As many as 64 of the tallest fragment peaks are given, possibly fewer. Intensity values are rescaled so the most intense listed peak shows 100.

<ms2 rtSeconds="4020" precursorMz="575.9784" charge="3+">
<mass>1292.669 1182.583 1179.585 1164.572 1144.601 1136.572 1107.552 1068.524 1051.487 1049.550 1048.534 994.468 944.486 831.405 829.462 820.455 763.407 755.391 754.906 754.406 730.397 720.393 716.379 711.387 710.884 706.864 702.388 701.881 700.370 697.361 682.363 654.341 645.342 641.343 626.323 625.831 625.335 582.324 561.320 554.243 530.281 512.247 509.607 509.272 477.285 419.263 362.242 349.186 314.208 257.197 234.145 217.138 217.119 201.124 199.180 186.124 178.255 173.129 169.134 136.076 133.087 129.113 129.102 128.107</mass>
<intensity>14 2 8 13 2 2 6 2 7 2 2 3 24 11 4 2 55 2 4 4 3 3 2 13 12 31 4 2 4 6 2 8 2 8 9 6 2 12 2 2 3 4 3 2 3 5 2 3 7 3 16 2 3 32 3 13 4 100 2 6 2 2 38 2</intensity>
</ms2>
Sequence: SLLMERLSVDYGKKS
Posterior probability: 0.99
Calculated monoisotopic mass: 1724.9131 Da
Fragment assignments: 173.129 a2 | 763.407 y13^2+ | 201.124 b2 | 706.864 y12^2+ | 234.145 y2 | 186.124 int. GK | 582.324 y5 | 641.343 y11^2+ | 654.341 b11^2+ | 314.208 b3 | 697.361 y6 | 136.076 Imm-Y | 419.263 y4 | 754.906 y13-NH3^2+ | 754.406 y13-H2O^2+ | 257.197 int. KK | 730.397 b6 | 477.285 int. YGKK | 509.607 y13^3+ iso1 | 349.186 int. YGK | 217.119 y2-NH3 | 509.272 y13^3+ | 362.242 y3 | 1144.601 b10 | 645.342 b11-H2O^2+ | 129.113 Imm-R

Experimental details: Sample species: Homo sapiens. No digest: the peptides were measured without adding a protease. Fragmentation: HCD.